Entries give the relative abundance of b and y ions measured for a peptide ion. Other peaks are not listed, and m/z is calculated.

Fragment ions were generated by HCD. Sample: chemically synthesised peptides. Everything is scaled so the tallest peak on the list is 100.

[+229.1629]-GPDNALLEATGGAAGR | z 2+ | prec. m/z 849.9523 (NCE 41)
175.119 <50> <y1>
232.140 <12> <y2>
287.192 <53> <b1>
303.178 <11> <y3>
374.215 <9> <y4>
384.244 <5> <b2>
431.236 <13> <y5>
488.258 <21> <y6>
499.271 <100> <b3>
589.305 <14> <y7>
613.314 <58> <b4>
660.342 <62> <y8>
684.351 <86> <b5>
789.385 <23> <y9>
797.435 <77> <b6>
902.469 <26> <y10>
910.520 <28> <b7>
1015.553 <20> <y11>
1039.562 <29> <b8>
1086.590 <15> <y12>
1110.599 <10> <b9>
1200.633 <59> <y13>
1211.647 <3> <b10>
1315.660 <4> <y14>
1325.690 <4> <b12>
1396.727 <2> <b13>
1412.713 <10> <y15>

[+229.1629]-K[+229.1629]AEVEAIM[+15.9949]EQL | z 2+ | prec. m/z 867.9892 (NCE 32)
132.102 <2> <y1>
260.160 <9> <y2>
389.203 <2> <y3>
508.313 <52> <b5 2+>
536.238 <5> <y4>
543.832 <100> <b6 2+>
587.428 <10> <b1>
600.374 <78> <b7 2+>
658.465 <5> <b2>
673.891 <38> <b8 2+>
738.413 <29> <b9 2+>
787.508 <13> <b3>
802.442 <15> <b10 2+>
886.576 <11> <b4>
1015.619 <26> <b5>
1086.656 <37> <b6>
1199.740 <24> <b7>
1346.775 <3> <b8>
1475.818 <2> <b9>

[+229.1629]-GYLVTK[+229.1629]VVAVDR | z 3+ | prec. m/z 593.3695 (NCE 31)
175.119 <72> <y1>
287.192 <3> <b1>
290.146 <2> <y2>
389.214 <1> <y3>
450.255 <5> <b2>
460.251 <4> <y4>
508.327 <2> <y7 2+>
558.851 <7> <y8 2+>
559.320 <5> <y5>
560.860 <16> <b6 2+>
563.339 <6> <b3>
608.385 <6> <y9 2+>
610.394 <20> <b7 2+>
658.388 <3> <y6>
659.929 <19> <b8 2+>
662.407 <4> <b4>
664.927 <8> <y10 2+>
695.447 <22> <b9 2+>
744.981 <11> <b10 2+>
746.458 <6> <y11 2+>
763.455 <1> <b5>
802.495 <100> <b11 2+>
1116.694 <1> <y8>

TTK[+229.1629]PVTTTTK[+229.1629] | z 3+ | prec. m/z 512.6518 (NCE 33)
203.103 <13> <b2>
289.689 <3> <y3 2+>
329.210 <8> <b4 2+>
340.213 <1> <y4 2+>
376.276 <35> <y1>
378.744 <11> <b5 2+>
390.737 <3> <y5 2+>
429.268 <7> <b6 2+>
477.323 <70> <y2>
479.792 <14> <b7 2+>
488.797 <19> <y7 2+>
560.361 <100> <b3>
578.371 <63> <y3>
667.426 <15> <y8 2+>
679.419 <62> <y4>
756.482 <16> <b5>
780.466 <78> <y5>
857.529 <7> <b6>
879.535 <11> <y6>
958.577 <3> <b7>
976.588 <6> <y7>